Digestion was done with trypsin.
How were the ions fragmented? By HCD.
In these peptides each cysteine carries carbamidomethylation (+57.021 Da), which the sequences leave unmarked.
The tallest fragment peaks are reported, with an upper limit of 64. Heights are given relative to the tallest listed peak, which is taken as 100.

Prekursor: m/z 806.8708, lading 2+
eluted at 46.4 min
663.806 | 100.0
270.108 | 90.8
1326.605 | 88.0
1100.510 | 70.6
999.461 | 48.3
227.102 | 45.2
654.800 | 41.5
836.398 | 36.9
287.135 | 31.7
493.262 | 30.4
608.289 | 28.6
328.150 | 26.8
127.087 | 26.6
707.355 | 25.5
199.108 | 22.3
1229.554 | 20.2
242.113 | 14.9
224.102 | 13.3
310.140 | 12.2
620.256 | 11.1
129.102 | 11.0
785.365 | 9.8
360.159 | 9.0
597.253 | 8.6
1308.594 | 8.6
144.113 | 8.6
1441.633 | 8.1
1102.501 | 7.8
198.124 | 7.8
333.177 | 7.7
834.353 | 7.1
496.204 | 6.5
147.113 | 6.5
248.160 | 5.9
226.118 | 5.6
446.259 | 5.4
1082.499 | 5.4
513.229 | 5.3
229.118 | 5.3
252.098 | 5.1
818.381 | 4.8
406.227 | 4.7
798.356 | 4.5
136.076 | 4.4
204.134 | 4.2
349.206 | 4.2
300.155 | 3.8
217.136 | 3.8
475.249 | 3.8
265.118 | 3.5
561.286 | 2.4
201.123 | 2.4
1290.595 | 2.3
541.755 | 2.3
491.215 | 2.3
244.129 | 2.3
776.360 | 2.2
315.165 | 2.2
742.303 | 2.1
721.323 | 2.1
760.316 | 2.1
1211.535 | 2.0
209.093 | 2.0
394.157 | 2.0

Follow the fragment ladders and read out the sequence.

Precursor record: m/z 806.8708 | charge 2+ | neutral mass 1611.727 Da.

Beginning at water plus a proton (19.018), read the y ions from the C-terminus:
y1 147.113: +128.095 = K
y2 248.160: +101.047 = T
y3 349.206: +101.046 = T
y4 406.227: +57.021 = G
y5 493.262: +87.035 = S
y6 608.289: +115.027 = D
y7 707.355: +99.066 = V
y8 836.398: +129.043 = E
y9 999.461: +163.063 = Y
y10 1100.510: +101.049 = T
y11 1229.554: +129.044 = E
y12 1326.605: +97.051 = P
y13 1441.633: +115.028 = D
Whole peptide (MH+) minus the last y ion: 171.10 = K with the terminal +43.01

b series, N-terminal end first, starting from the mass of a proton (1.007):
b(n) 287.135: +286.128 = a gap that this step does not resolve
b(n) 513.229: +226.094 = possibly E + P

The peptide [Carbamyl]-KDPETYEVDSGTTK is the match, with a theoretical mass of 1611.726 Da.

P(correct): 0.95
Ions assigned: y1 at 147.113 | y2 at 248.160 | y3 at 349.206 | y4 at 406.227 | y5 at 493.262 | y6 at 608.289 | y7 at 707.355 | y8 at 836.398 | y9 at 999.461 | y10 at 1100.510 | y11 at 1229.554 | y12 at 1326.605 | y12++ at 663.806 | y13 at 1441.633 | y13++ at 721.323 | b2 at 287.135 | b4 at 513.229 | y1-H2O at 129.102 | y5-H2O at 475.249 | y8-H2O at 818.381 | y10-H2O at 1082.499 | y10-H2O++ at 541.755 | y11-H2O at 1211.535 | y12-H2O at 1308.594 | y12-H2O++ at 654.800 | b2-NH3 at 270.108 | b4-NH3 at 496.204 | b5-NH3 at 597.253 | b6-NH3 at 760.316 | a1 at 144.113 | parent-NH3++ at 798.356 | PE-CO internal at 199.108 | EV-CO internal at 201.123 | PE-H2O internal at 209.093 | PE internal at 227.102 | EV internal at 229.118 | TY internal at 265.118 | PET-H2O internal at 310.140 | PET internal at 328.150 | ETY internal at 394.157 | PETY internal at 491.215 | PETYE internal at 620.256 | Y immonium at 136.076